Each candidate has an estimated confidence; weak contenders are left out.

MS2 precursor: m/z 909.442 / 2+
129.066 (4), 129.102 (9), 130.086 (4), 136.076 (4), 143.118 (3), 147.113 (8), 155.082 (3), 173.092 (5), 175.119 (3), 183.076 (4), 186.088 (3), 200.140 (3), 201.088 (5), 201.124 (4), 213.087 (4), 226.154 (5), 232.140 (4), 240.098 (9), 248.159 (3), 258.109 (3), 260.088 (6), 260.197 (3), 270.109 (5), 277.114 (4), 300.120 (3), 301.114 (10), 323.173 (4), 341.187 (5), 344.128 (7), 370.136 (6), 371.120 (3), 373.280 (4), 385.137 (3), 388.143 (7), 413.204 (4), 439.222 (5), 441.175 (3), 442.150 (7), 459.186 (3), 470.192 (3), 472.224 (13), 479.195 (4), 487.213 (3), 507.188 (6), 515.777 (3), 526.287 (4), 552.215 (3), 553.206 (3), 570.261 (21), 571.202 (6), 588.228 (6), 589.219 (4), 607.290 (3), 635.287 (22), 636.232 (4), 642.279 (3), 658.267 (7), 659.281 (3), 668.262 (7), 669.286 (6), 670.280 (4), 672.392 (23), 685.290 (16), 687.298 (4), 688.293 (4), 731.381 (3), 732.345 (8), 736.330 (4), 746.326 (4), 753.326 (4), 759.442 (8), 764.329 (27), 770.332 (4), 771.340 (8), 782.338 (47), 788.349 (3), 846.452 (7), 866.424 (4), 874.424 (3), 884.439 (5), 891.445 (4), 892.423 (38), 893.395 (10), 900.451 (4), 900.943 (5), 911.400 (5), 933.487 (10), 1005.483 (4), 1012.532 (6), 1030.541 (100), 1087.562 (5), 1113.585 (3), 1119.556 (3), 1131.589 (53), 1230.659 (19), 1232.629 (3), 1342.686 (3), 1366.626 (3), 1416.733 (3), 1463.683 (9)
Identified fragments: 129.10: y1-H2O, 130.09: y1-NH3, 147.11: y1, 173.09: a2, 183.08: b2-H2O, 201.09: b2, 260.09: internal SDG, 260.20: y2, 270.11: b3-H2O, 300.12: internal PSD, 301.11: internal DGQ, 373.28: y3, 385.14: b4-H2O, 413.20: internal PSDL, 442.15: b5-H2O, 515.78: y10 2+, 526.29: internal PSDLL, 571.20: b6-NH3, 588.23: b6, 669.29: b7-H2O, 670.28: b7-NH3, 672.39: y6, 687.30: b7, 770.33: b8-H2O, 788.35: b8, 846.45: y8, 900.45: parent-H2O 2+, 900.94: parent-NH3 2+, 933.49: y9, 1012.53: y10-H2O, 1030.54: y10, 1113.59: y11-H2O, 1131.59: y11, 1230.66: y12
Proposed sequence: EASDGQVTPSSSPSDLLK (prob. 99%)
Molecular formula: C75H124N20O32
Calculated mass: 1816.8691 Da
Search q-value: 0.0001
Observed mass: 1816.869 Da
Order not shown by the fragments: E1-A2, S3-Q6, P13-D15

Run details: Experimental condition: organism: Metallosphaera javensis; material: whole cells; treatment: none (host monoculture). Protein digestion was performed with trypsin. Spectra were acquired by HCD fragmentation; the instrument was Orbitrap Exploris 480.